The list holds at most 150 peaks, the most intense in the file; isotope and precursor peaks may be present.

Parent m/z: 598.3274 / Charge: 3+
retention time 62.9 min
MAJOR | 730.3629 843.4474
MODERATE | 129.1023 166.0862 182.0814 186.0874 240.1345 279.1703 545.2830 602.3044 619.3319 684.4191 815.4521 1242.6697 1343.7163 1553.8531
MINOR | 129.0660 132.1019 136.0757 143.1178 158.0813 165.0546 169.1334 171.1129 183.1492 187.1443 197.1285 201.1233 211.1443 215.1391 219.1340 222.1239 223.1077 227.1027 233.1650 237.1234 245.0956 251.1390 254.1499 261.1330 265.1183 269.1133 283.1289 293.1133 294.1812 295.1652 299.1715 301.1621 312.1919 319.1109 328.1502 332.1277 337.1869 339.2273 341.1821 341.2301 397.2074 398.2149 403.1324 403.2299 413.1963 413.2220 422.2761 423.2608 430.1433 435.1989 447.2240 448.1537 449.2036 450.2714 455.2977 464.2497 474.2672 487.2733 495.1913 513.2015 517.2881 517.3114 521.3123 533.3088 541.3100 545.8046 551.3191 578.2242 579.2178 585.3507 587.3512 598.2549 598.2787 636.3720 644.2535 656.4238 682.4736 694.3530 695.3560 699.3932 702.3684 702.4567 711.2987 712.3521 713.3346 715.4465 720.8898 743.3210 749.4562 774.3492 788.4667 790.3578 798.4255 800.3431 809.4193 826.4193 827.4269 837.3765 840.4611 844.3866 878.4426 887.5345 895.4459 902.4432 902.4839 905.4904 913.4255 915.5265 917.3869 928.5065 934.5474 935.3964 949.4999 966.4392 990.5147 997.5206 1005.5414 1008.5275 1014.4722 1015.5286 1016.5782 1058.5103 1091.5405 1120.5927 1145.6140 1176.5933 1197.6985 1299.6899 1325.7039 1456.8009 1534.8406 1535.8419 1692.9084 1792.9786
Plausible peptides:
- (-17.03)-QKPITPETAEKLARDL, probability 90%
Modifications: cyclisation to pyroglutamate on the N-terminus; Theoretical neutral mass: 1791.9731 Da; Share of listed intensity explained: 18%; Protein: Cell division control protein 42 homolog (CDC42, P60953); Measured neutral mass: 1791.960 Da; Order not shown by the fragments: Q1-K2, R14-D15
Peak labels:
| m/z | ion |
|---|---|
| 132.1019 | y1 |
| 222.1239 | b2-H2O |
| 223.1077 | b2-NH3 |
| 240.1345 | b2 |
| 294.1812 | y5^2 |
| 337.1869 | b3 |
| 403.2299 | y3 |
| 422.2761 | a4 |
| 450.2714 | b4 |
| 474.2672 | y4 |
| 533.3088 | b5-H2O |
| 551.3191 | b5 |
| 587.3512 | y5 |
| 715.4465 | y6 |
| 915.5265 | y8 |
| 949.4999 | b9 |
| 1016.5782 | y9 |
| 1145.6140 | y10 |
| 1242.6697 | y11 |
| 1325.7039 | y12-H2O |
| 1343.7163 | y12 |
| 1456.8009 | y13 |
| 1535.8419 | y14-H2O |
| 1553.8531 | y14 |
| 1792.9786 | prec |

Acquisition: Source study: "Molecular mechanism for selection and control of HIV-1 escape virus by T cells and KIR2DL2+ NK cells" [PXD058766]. Species listed for the study: Homo sapiens and Human immunodeficiency virus 1. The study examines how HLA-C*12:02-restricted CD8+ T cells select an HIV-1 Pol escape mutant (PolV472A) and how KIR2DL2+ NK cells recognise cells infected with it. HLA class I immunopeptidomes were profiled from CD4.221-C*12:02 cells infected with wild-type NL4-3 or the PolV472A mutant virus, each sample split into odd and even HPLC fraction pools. Recorded for this sample: strain: CD4.221-C*12:02; material: B lymphoblastoid cells; treatment: HIV-1 NL4-3 PolV472A infection; genotype: virus Pol V472A mutant; time: 3 days post infection; extract: HLA class I peptides (W6/32 immunoprecipitation); fraction: even fraction pool. The experiment did not involve protease digestion of the sample. Instrument used: Q Exactive HF.